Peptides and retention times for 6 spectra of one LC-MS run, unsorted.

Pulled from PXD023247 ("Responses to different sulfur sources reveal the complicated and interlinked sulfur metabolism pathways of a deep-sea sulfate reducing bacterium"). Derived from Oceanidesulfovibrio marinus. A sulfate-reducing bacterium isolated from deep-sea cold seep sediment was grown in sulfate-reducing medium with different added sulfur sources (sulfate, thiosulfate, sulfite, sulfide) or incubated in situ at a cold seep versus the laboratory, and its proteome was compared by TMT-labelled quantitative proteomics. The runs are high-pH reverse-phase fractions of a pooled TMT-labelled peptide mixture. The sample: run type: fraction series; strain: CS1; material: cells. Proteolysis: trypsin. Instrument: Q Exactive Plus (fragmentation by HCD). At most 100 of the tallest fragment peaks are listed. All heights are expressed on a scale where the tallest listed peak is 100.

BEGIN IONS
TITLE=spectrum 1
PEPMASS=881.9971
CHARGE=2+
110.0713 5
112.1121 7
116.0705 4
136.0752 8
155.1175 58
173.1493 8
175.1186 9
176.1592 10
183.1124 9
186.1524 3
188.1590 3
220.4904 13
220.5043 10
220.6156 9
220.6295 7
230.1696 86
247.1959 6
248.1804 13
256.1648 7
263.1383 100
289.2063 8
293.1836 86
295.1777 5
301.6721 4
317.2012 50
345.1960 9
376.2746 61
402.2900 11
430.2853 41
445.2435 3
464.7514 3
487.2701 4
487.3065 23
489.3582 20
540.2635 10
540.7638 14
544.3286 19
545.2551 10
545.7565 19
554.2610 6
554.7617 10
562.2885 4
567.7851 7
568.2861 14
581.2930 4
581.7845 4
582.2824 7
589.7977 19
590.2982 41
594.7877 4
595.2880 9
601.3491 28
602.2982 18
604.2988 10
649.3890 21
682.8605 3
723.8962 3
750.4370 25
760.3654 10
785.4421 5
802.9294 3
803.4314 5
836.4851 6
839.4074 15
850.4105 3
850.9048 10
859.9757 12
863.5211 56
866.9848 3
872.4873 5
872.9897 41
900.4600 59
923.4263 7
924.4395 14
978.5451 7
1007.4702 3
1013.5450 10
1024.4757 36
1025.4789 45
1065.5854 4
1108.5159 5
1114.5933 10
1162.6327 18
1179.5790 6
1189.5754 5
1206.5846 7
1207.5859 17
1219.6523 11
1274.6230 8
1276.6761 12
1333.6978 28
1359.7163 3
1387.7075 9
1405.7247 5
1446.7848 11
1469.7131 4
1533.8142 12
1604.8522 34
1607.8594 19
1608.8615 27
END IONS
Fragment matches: 376.2746 = y1 +K[+229.1629] | 489.3582 = y2 +L | 649.3890 = y3 +C[+57.0215] | 750.4370 = y4 +T | 863.5211 = y5 +I | 978.5451 = y6 +D | 1065.5854 = y7 +S | 1162.6327 = y8 +P | 1219.6523 = y9 +G | 1276.6761 = y10 +G | 1333.6978 = y11 +G | 1446.7848 = y12 +L | 723.8962 = y12^2 | 317.2012 = b1 +[+229.1629]-S | 430.2853 = b2 +L | 487.3065 = b3 +G | 544.3286 = b4 +G | 601.3491 = b5 +G | 900.4600 = b8 +PSD | 1013.5450 = b9 +I | 1114.5933 = b10 +T | 1274.6230 = b11 +C[+57.0215] | 1387.7075 = b12 +L | 289.2063 = a1 | 402.2900 = a2 | 1359.7163 = a12 | 872.9897 = precursor-H2O^2 | 230.1696 = tag ion
Ranking:
* [+229.1629]-SLGGGPSDITC[+57.0215]LK[+229.1629] (0.99)
RT (min): 36.9

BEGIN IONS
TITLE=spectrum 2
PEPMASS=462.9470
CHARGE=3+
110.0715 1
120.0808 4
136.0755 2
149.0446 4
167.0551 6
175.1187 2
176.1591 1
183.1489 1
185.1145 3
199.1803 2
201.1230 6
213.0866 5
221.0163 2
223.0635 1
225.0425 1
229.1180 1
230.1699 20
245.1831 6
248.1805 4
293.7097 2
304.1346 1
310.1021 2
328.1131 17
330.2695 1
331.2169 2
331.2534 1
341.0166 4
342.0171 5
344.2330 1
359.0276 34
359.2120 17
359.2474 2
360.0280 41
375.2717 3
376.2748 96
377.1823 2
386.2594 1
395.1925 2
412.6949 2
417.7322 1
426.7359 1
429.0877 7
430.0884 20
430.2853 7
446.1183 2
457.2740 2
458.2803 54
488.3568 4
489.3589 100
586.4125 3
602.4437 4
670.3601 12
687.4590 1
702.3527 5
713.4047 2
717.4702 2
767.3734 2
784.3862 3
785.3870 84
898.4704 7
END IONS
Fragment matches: 376.2748 = y1 +K[+229.1629] | 489.3589 = y2 +L | 245.1831 = y2^2 | 602.4437 = y3 +I | 717.4702 = y4 +D | 359.2120 = b1 +[+229.1629]-E | 458.2803 = b2 +V | 670.3601 = b4 +PD | 785.3870 = b5 +D | 898.4704 = b6 +I | 359.2474 = y1-NH3 | 767.3734 = b5-H2O | 331.2169 = a1 | 430.2853 = a2 | 457.2740 = precursor-NH3^3 | 201.1230 = DI-CO internal | 213.0866 = PD internal | 229.1180 = DI internal | 328.1131 = PDD internal | 230.1699 = tag ion
Ranking:
* [+229.1629]-EVPDDILK[+229.1629] (0.99)
RT (min): 37.6

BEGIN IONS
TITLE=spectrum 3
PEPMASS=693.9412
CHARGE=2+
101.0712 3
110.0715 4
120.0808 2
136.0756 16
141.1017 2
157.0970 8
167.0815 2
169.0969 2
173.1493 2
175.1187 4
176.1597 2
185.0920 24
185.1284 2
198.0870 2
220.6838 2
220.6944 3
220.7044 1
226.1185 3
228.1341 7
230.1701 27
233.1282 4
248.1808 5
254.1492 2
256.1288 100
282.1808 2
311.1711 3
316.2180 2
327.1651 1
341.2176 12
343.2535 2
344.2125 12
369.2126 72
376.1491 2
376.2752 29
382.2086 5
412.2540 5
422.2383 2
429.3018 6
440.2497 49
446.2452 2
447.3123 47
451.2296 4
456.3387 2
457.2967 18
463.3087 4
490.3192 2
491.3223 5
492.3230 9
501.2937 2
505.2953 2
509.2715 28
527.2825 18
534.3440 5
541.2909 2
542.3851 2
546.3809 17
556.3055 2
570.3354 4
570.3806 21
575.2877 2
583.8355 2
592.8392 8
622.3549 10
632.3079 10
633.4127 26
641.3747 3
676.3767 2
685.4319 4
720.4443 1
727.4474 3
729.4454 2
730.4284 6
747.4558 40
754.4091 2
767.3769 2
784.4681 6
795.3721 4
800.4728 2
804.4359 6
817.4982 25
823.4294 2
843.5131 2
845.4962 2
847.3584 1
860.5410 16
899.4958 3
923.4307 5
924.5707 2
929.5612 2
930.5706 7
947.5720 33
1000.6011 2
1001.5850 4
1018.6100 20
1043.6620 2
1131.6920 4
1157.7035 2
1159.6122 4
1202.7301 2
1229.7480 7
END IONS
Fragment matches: 376.2752 = y1 +K[+229.1629] | 463.3087 = y2 +S | 534.3440 = y3 +A | 633.4127 = y4 +V | 720.4443 = y5 +S | 817.4982 = y6 +P | 1043.6620 = y8 +IL | 344.2125 = b1 +[+229.1629]-N | 457.2967 = b2 +I | 570.3806 = b3 +L | 924.5707 = b7 | 800.4728 = y6-NH3 | 316.2180 = a1 | 429.3018 = a2 | 542.3851 = a3 | 685.4319 = precursor-NH3^2 | 230.1701 = tag ion
Ranking:
* [+229.1629]-NILPSVASK[+229.1629] (0.99)
Likely also present: [+229.1629]-SEEGYQPYDGPAALSLR/3 at m/z 694.68, with 175.1187 = y1 | 446.2452 = b2 | 575.2877 = b3 | 632.3079 = b4 | 727.4474 = y7 | 784.4681 = y8 | 795.3721 = b5 | 899.4958 = y9 | 923.4307 = b6 | 1159.6122 = y11
RT (min): 36.5

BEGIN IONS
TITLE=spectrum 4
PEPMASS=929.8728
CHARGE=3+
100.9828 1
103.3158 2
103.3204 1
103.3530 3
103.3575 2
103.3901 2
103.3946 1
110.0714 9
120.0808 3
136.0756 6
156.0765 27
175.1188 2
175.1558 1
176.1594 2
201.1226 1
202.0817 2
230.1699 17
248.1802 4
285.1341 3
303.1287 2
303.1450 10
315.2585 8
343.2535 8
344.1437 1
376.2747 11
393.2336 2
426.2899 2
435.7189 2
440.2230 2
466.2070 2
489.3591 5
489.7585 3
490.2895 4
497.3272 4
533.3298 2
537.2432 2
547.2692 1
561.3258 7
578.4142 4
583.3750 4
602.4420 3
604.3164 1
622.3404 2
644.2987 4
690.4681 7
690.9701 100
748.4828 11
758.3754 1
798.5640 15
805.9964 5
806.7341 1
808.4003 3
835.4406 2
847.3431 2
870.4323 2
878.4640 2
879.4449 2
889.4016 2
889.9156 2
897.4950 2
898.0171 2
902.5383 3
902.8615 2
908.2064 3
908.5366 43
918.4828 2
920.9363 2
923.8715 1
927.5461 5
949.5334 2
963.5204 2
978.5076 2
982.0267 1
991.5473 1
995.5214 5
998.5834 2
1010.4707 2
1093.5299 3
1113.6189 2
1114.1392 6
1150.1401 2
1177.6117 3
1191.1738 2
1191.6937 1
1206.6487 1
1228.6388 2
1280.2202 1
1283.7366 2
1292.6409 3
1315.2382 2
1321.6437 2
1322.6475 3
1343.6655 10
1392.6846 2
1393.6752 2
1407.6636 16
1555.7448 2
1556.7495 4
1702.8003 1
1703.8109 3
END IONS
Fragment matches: 376.2747 = y1 +K[+229.1629] | 489.3591 = y2 +L | 602.4420 = y3 +I | 798.5640 = y5 +PV | 578.4142 = y6^2 +K[+229.1629] | 690.9701 = y8^2 +PQ | 748.4828 = y9^2 +D | 805.9964 = y10^2 +D | 1114.1392 = y16^2 | 343.2535 = b1 +[+229.1629]-I | 490.2895 = b2 +M[+15.9949] | 561.3258 = b3 +A | 878.4640 = b6 +PGY | 991.5473 = b7 +L | 1177.6117 = b9 +AD | 1292.6409 = b10 +D | 1407.6636 = b11 +D | 995.5214 = b14^2 +PQK[+229.1629] | 426.2899 = b2-CH4SO | 497.3272 = b3-CH4SO | 927.5461 = b7-CH4SO | 998.5834 = b8-CH4SO | 1113.6189 = b9-CH4SO | 1228.6388 = b10-CH4SO | 1343.6655 = b11-CH4SO | 315.2585 = a1 | 533.3298 = a3 | 908.5366 = precursor-CH4SO^3 | 923.8715 = precursor-H2O^3 | 583.3750 = PQK[+229.1629] internal | 136.0756 = Imm-Y | 230.1699 = tag ion
Ranking:
* [+229.1629]-IM[+15.9949]APGYLADDDPQK[+229.1629]PVILK[+229.1629] (0.99)
RT (min): 45.7

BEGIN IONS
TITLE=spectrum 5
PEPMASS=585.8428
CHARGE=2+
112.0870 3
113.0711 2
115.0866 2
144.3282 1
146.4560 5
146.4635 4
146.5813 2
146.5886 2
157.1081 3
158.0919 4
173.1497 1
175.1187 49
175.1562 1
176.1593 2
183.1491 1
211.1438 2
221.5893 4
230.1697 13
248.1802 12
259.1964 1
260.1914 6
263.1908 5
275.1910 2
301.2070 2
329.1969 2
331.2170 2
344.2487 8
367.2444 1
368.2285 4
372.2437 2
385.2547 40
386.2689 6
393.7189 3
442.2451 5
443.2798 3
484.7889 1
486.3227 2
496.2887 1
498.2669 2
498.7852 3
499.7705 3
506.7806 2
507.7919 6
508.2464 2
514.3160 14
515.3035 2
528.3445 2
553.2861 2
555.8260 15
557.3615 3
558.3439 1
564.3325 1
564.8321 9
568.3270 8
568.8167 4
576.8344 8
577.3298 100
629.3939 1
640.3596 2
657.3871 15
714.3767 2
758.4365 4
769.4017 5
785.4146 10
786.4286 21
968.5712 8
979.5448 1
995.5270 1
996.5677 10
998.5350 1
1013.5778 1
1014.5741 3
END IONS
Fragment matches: 175.1187 = y1 +R | 385.2547 = y3 +PL | 714.3767 = y6 +AEE | 785.4146 = y7 +A | 386.2689 = b1 +[+229.1629]-R | 528.3445 = b3 +AA | 657.3871 = b4 +E | 329.1969 = b4^2 | 786.4286 = b5 +E | 393.7189 = b5^2 | 442.2451 = b6^2 +P | 996.5677 = b7 +L | 498.7852 = b7^2 | 157.1081 = y1-H2O | 158.0919 = y1-NH3 | 367.2444 = y3-H2O | 368.2285 = y3-NH3 | 496.2887 = y4-H2O | 640.3596 = b4-NH3 | 769.4017 = b5-NH3 | 979.5448 = b7-NH3 | 629.3939 = a4 | 758.4365 = a5 | 968.5712 = a7 | 576.8344 = precursor-H2O^2 | 577.3298 = precursor-NH3^2 | 183.1491 = PL-CO internal | 211.1438 = PL internal | 112.0870 = Imm-R-NH3 | 230.1697 = tag ion
Ranking:
* [+229.1629]-RAAEEPLR (0.99)
RT (min): 9.0

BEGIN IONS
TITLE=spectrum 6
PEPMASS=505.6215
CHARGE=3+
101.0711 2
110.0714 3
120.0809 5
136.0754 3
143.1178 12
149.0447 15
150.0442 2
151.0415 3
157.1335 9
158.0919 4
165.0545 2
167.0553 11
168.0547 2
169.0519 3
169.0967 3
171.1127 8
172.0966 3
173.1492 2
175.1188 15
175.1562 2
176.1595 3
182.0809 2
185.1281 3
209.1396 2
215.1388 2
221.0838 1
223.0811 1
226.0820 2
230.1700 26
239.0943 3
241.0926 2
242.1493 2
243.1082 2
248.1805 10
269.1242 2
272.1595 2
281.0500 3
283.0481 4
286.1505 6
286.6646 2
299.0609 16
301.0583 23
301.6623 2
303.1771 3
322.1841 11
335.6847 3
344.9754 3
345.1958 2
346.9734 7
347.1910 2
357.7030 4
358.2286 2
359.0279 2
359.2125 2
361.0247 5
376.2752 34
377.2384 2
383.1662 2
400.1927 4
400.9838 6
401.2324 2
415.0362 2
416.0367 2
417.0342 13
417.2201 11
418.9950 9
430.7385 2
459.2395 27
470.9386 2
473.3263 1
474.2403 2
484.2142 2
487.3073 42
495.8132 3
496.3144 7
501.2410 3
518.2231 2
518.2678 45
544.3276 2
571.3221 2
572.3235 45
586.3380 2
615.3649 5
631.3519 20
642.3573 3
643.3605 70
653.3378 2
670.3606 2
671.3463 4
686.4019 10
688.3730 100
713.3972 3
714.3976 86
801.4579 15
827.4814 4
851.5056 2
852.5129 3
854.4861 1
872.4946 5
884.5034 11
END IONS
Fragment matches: 175.1188 = y1 +R | 303.1771 = y2 +Q | 417.2201 = y3 +N | 518.2678 = y4 +T | 631.3519 = y5 +I | 688.3730 = y6 +G | 801.4579 = y7 +I | 401.2324 = y7^2 | 872.4946 = y8 +A | 459.2395 = b3 +[+229.1629]-GGD | 572.3235 = b4 +L | 643.3605 = b5 +A | 714.3976 = b6 +A | 827.4814 = b7 +I | 884.5034 = b8 +G | 158.0919 = y1-NH3 | 286.1505 = y2-NH3 | 400.1927 = y3-NH3 | 501.2410 = y4-NH3 | 670.3606 = y6-H2O | 671.3463 = y6-NH3 | 335.6847 = y6-H2O^2 | 854.4861 = y8-H2O | 544.3276 = a4 | 615.3649 = a5 | 686.4019 = a6 | 143.1178 = IG-CO internal | 157.1335 = LA-CO internal | 171.1127 = IG internal | 185.1281 = LA internal | 215.1388 = IT internal | 242.1493 = AIG internal | 243.1082 = NQ internal | 272.1595 = GIT internal | 101.0711 = Imm-Q | 230.1700 = tag ion
Ranking:
* [+229.1629]-GGDLAAIGITNQR (0.99)
RT (min): 31.8